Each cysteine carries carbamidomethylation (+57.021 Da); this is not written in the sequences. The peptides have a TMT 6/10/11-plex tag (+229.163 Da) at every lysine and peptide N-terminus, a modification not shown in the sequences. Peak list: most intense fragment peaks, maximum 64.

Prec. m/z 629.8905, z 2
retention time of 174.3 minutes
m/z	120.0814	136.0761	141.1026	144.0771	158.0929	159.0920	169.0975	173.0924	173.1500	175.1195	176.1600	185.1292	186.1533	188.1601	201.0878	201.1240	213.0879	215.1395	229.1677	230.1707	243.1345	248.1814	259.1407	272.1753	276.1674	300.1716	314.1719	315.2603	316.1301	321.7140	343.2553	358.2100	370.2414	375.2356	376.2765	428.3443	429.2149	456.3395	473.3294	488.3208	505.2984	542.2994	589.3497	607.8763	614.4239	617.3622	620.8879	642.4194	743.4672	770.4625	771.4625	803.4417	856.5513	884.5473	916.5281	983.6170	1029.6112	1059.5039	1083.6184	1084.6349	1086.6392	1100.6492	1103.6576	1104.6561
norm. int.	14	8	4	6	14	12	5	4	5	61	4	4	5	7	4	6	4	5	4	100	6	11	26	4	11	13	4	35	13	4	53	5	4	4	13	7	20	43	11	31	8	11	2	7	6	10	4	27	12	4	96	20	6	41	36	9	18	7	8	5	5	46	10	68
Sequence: LLWELVTR - very high
Theoretical neutral mass: 1257.7648 Da; Precursor mass error: +1.3 ppm; Matched intensity: 70%; Cleavages seen: 7 of 7; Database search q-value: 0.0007
Identified fragments: 230.1707 = cleaved tag; 771.4625 = b(4); 175.1195 = y(1); 343.2553 = b(1); 456.3395 = b(2); 884.5473 = b(5); 916.5281 = y(7); 315.2603 = a(1); 488.3208 = y(4); 642.4194 = b(3); 259.1407 = y(2)-NH3; 429.2149 = internal LWE; 803.4417 = y(6); 158.0929 = y(1)-NH3; 300.1716 = internal LW; 316.1301 = internal WE; 743.4672 = a(4); 159.0920 = imm W; 276.1674 = y(2); 542.2994 = internal LWEL; 617.3622 = y(5); 983.6170 = b(6); 428.3443 = a(2); 243.1345 = internal EL; 201.1240 = internal VT; 614.4239 = a(3); 856.5513 = a(5); 358.2100 = y(3)-NH3; 215.1395 = internal EL-CO; 375.2356 = y(3); 620.8879 = precursor-H2O++; 272.1753 = internal LW-CO

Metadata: Sampled organism(s): Homo sapiens. The sample: material: lung tissue; clinical group: never-smoker lung adenocarcinoma without EGFR or ALK alteration; extract: tryptic peptides, high-pH reversed-phase fraction, global proteome; fraction: 7. Cleavage enzyme: trypsin. Instrument and fragmentation method: Q Exactive, HCD.